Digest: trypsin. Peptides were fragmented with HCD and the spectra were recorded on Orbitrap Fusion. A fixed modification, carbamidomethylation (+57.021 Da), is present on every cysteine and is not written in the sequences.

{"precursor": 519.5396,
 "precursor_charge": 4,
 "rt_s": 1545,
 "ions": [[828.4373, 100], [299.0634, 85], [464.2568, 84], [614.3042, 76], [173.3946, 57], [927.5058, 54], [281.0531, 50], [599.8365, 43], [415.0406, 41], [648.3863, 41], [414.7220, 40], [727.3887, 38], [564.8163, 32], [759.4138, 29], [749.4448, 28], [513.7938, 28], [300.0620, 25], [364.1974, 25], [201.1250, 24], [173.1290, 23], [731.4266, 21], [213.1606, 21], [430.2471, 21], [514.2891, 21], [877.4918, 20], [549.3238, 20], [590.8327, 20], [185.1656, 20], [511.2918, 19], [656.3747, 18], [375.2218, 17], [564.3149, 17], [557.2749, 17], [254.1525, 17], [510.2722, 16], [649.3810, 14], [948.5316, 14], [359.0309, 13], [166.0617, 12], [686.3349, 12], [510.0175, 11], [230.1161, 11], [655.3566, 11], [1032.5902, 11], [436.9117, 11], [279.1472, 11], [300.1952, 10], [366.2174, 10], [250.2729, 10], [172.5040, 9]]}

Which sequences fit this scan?
* IVAHAGVTQATVVTLGSHSAR (confidence 0.99)

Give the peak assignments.
y5 2+ = 279.15; y6 = 614.30; y7 = 727.39; y7 2+ = 364.20; y8 = 828.44; y8 2+ = 414.72; y9 = 927.51; y9 2+ = 464.26; y10 2+ = 513.79; y11 2+ = 564.31; y12 2+ = 599.84; b2 = 213.16; b6 = 549.32; b7 = 648.39; b8 2+ = 375.22; b9 = 877.49; b10 = 948.53; b15 2+ = 731.43; y12-H2O 2+ = 590.83; y13-NH3 2+ = 655.36; b8-H2O 2+ = 366.22; b9-H2O 2+ = 430.25; a2 = 185.17; int. VT-CO = 173.13; int. VT = 201.13; int. TQ = 230.12; int. TVV = 300.20

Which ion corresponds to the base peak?
The ion y8 gives the peak at m/z 828.4373; it corresponds to the last 8 residues (TLGSHSAR), charge 1+.